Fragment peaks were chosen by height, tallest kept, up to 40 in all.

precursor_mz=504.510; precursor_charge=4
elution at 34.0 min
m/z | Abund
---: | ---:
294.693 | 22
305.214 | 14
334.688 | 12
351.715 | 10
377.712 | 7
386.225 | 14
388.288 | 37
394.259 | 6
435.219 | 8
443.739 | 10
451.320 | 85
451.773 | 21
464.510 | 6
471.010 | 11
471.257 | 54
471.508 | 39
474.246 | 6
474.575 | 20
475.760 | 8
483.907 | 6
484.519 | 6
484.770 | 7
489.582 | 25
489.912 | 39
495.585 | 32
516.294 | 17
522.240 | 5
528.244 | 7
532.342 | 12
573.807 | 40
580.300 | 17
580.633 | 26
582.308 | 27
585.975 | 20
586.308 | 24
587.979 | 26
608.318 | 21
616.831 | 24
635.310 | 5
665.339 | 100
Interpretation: [TMTpro]-NIVRDEDS[Phospho]NHK[TMTpro]
ID confidence: confident, 99%
Runners-up: none
Theoretical neutral mass: 2014.0130 Da
Explained intensity: 43%
Backbone bonds with an ion: 8 of 10
Protein match: Phosphatidylinositol 4-phosphate 5-kinase (PIP5K, Q8I239)
Residues: 649-659
Protein's organism: Plasmodium falciparum
Measured neutral mass: 2014.011 Da
Assignments: 665.339 -> b9-H3PO4²⁺ | 451.320 -> y1 | 573.807 -> b7²⁺ | 294.693 -> y2²⁺ | 608.318 -> b8-H3PO4²⁺ | 451.773 -> b5²⁺ | 516.294 -> b6²⁺ | 386.225 -> y4-H3PO4²⁺ | 305.214 -> intact tag | 532.342 -> b2 | 443.739 -> y5-H3PO4²⁺ | 351.715 -> y3²⁺ | 394.259 -> b4²⁺ | 522.240 -> b10³⁺

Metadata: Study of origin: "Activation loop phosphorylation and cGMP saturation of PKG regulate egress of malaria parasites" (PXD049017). Sampled organism(s): Plasmodium falciparum 3D7. Sample details: strain: 3D7; material: schizonts; treatment: compound 2 for 2 h then washout for 15 min; extract: phosphopeptides (SMOAC TiO2 and Fe-NTA), high pH reversed-phase fraction; tmt mix: PKG-GFP control, pkg T695A and pkg T695E lines (rapamycin treated), 3 biological x 2 technical replicates; fraction: 4. The sample was digested using trypsin. Fragment spectra were generated by CID and measured on Orbitrap Eclipse.